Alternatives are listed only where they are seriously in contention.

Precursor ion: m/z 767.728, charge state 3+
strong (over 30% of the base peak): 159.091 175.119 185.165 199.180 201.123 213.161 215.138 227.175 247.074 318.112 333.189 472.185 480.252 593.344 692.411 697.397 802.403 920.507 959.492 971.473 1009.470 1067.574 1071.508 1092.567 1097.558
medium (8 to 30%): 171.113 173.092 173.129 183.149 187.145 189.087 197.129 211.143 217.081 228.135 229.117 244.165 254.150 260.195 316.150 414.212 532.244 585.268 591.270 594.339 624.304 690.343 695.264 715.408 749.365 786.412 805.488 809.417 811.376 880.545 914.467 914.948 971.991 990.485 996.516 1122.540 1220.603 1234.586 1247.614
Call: KILGDM[Oxidation]QPGDYFDLVLFGTR [fair]; KILGDMQP[Oxidation]GDYFDLVLFGTR [speculative]
Species: Homo sapiens
Assigned peaks (top candidate): 175.12 is y1 | 333.19 is y3 | 480.25 is y4 | 593.34 is y5 | 692.41 is y6 | 805.49 is y7 | 920.51 is y8 | 1067.57 is y9 | 802.40 is b7 | 1071.51 is b10 | 1234.59 is b11 | 695.26 is internal-PGDYFD

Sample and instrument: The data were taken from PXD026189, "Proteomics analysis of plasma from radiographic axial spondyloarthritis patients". Sampled organism(s): Homo sapiens. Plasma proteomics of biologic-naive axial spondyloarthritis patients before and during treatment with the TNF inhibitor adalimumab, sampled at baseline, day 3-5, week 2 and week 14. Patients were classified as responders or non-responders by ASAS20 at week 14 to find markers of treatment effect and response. Recorded for this sample: material: depleted plasma; time: baseline; treatment: none (pre-treatment); clinical group: axial spondyloarthritis, responder. Protease used: trypsin. The mass spectrometer used for acquisition was Q Exactive HF.